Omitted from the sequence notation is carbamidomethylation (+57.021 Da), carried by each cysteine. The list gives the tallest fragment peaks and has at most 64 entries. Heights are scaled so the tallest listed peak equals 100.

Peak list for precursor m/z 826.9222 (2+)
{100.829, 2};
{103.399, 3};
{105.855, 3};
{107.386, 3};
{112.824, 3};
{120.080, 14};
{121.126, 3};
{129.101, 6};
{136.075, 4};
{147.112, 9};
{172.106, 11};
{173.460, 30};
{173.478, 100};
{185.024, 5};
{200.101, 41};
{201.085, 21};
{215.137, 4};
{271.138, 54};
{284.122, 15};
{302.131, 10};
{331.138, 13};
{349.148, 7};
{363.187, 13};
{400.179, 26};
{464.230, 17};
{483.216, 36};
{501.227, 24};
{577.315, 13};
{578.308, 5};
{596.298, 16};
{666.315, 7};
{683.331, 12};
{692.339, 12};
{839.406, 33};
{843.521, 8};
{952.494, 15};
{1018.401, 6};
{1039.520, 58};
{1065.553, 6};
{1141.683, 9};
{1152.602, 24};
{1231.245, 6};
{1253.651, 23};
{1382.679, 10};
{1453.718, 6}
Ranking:
1. (carb)-GVAETLSIFDLTSEK (prob. 0.90)
PTMs: carbamylation on the N-terminus
Chemical formula: C72H117N17O27
Theoretical neutral mass: 1651.8305 Da
Residues whose order the peaks leave open: G1-V2, S13-E14
Peaks accounted for: 147.112 y1, 363.187 y3, 464.230 y4, 577.315 y5, 692.339 y6, 839.406 y7, 952.494 y8, 1039.520 y9, 1152.602 y10, 1253.651 y11, 1382.679 y12, 1453.718 y13, 200.101 b2, 271.138 b3, 400.179 b4, 501.227 b5, 129.101 y1-H2O, 483.216 b5-H2O, 596.298 b6-H2O, 683.331 b7-H2O, 172.106 a2, 201.085 int. AE, 215.137 int. TL, 284.122 int. AET-H2O, 302.131 int. AET, 120.080 imm F

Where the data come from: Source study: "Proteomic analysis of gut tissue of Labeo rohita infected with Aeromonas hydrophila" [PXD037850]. The specimen is from Labeo rohita. Proteomic comparison of intestine tissue of Labeo rohita (rohu) infected with Aeromonas hydrophila versus PBS-injected controls, sampled 48 hours after challenge. Label-free discovery proteomics on four pooled samples per group, with targeted SRM validation. Recorded for this sample: material: intestine tissue; treatment: vehicle (PBS injection); time: 48 hours post infection. The proteins were cleaved with trypsin. MS instrument: Orbitrap Fusion | fragmentation: HCD.